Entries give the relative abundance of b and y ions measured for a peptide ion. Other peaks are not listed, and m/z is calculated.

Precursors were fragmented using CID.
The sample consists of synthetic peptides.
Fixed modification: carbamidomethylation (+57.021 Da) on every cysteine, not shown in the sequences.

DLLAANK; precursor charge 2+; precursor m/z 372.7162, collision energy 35
```
- 202.119,30 (y4++)
- 229.118,579 (b2+)
- 258.661,20 (y5++)
- 261.156,10 (y2+)
- 315.203,30 (y6++)
- 332.193,130 (y3+)
- 342.202,290 (b3+)
- 403.230,480 (y4+)
- 413.239,90 (b4+)
- 484.277,10 (b5+)
- 516.314,999 (y5+)
```

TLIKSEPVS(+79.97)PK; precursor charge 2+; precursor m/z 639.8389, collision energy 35
```
- 215.139,350 (b2+)
- 244.166,250 (y2+)
- 328.223,200 (b3+)
- 368.667,20 (y6++)
- 411.164,160 (y3+)
- 412.184,40 (y7++)
- 456.318,80 (b4+)
- 476.231,260 (y8++)
- 510.232,50 (y4+)
- 518.260,50 (b9++)
- 532.773,709 (y9++)
- 543.350,120 (b5+)
- 566.786,20 (b10++)
- 589.315,100 (y10++)
- 607.285,579 (y5+)
- 672.393,300 (b6+)
- 736.328,120 (y6+)
- 769.445,60 (b7+)
- 823.360,999 (y7+)
- 868.514,120 (b8+)
- 951.455,480 (y8+)
- 1035.512,40 (b9+)
- 1064.539,190 (y9+)
```

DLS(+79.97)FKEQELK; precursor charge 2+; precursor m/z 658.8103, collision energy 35
```
- 229.118,50 (b2+)
- 260.197,250 (y2+)
- 389.239,30 (y3+)
- 396.117,30 (b3+)
- 400.665,20 (b6++)
- 461.256,120 (y7++)
- 517.298,90 (y4+)
- 543.185,40 (b4+)
- 544.755,430 (y8++)
- 601.297,999 (y9++)
- 646.341,130 (y5+)
- 774.436,90 (y6+)
- 800.323,40 (b6+)
- 921.504,230 (y7+)
- 928.381,10 (b7+)
- 1057.424,140 (b8+)
- 1088.502,20 (y8+)
- 1170.508,30 (b9+)
```

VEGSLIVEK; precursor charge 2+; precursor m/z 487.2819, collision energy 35
```
- 229.118,370 (b2+)
- 276.155,30 (y2+)
- 286.140,20 (b3+)
- 373.172,20 (b4+)
- 375.224,50 (y3+)
- 437.748,20 (y8++)
- 599.340,20 (b6+)
- 601.392,30 (y5+)
- 688.424,40 (y6+)
- 698.408,10 (b7+)
- 745.445,999 (y7+)
- 827.451,20 (b8+)
- 874.488,90 (y8+)
```

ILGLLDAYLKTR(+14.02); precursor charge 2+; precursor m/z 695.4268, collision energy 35
```
- 227.175,100 (b2+)
- 284.197,330 (b3+)
- 290.182,90 (y2+)
- 383.235,90 (y6++)
- 397.281,270 (b4+)
- 418.277,190 (y3+)
- 440.748,60 (y7++)
- 497.290,120 (y8++)
- 510.365,70 (b5+)
- 531.361,300 (y4+)
- 550.839,90 (b10++)
- 553.832,190 (y9++)
- 582.343,989 (y10++)
- 601.363,20 (b11++)
- 625.392,120 (b6+)
- 638.885,669 (y11++)
- 765.462,529 (y6+)
- 859.492,100 (b8+)
- 880.489,999 (y7+)
- 972.576,60 (b9+)
- 993.573,779 (y8+)
- 1100.671,40 (b10+)
- 1106.657,50 (y9+)
- 1163.678,420 (y10+)
- 1201.719,60 (b11+)
```

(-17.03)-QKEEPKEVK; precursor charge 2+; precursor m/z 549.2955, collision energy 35
```
- 240.134,160 (b2+)
- 246.181,120 (y2+)
- 362.187,20 (b6++)
- 365.211,130 (y6++)
- 369.177,80 (b3+)
- 375.224,50 (y3+)
- 426.709,20 (b7++)
- 429.732,100 (y7++)
- 476.243,40 (b8++)
- 493.779,20 (y8++)
- 498.219,350 (b4+)
- 503.319,40 (y4+)
- 595.272,30 (b5+)
- 600.372,999 (y5+)
- 723.367,70 (b6+)
- 729.414,130 (y6+)
- 852.410,170 (b7+)
- 858.457,80 (y7+)
- 951.478,490 (b8+)
```

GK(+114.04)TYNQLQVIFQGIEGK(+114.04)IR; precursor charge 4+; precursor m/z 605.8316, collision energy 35
```
- 201.111,10 (b3++)
- 277.168,10 (y6+++)
- 282.642,20 (b4++)
- 288.203,30 (y2+)
- 294.185,20 (y4++)
- 300.167,70 (b2+)
- 339.664,20 (b5++)
- 358.706,30 (y5++)
- 387.884,10 (y9+++)
- 401.214,50 (b3+)
- 403.693,100 (b6++)
- 415.248,20 (y6++)
- 425.579,40 (y10+++)
- 443.759,110 (y7++)
- 458.602,30 (y11+++)
- 460.235,310 (b7++)
- 501.288,110 (y12+++)
- 507.788,130 (y8++)
- 524.265,330 (b8++)
- 530.341,50 (y3+)
- 538.982,170 (y13+++)
- 564.278,150 (b4+)
- 573.799,190 (b9++)
- 581.322,260 (y9++)
- 581.669,260 (y14+++)
- 587.362,999 (y4+)
- 619.683,40 (y15+++)
- 630.341,60 (b10++)
- 637.864,490 (y10++)
- 674.037,70 (y16+++)
- 678.321,60 (b5+)
- 687.399,549 (y11++)
- 703.875,30 (b11++)
- 707.720,160 (y17+++)
- 711.708,30 (b17+++)
- 716.405,90 (y5+)
- 749.402,30 (b18+++)
- 751.428,689 (y12++)
- 767.904,40 (b12++)
- 788.432,70 (y18+++)
- 796.415,60 (b13++)
- 806.379,140 (b6+)
- 807.970,290 (y13++)
- 829.489,20 (y6+)
- 852.957,60 (b14++)
- 871.999,20 (y14++)
- 886.510,40 (y7+)
- 917.478,20 (b15++)
- 919.463,60 (b7+)
- 929.021,20 (y15++)
- 1014.569,10 (y8+)
- 1047.522,20 (b8+)
```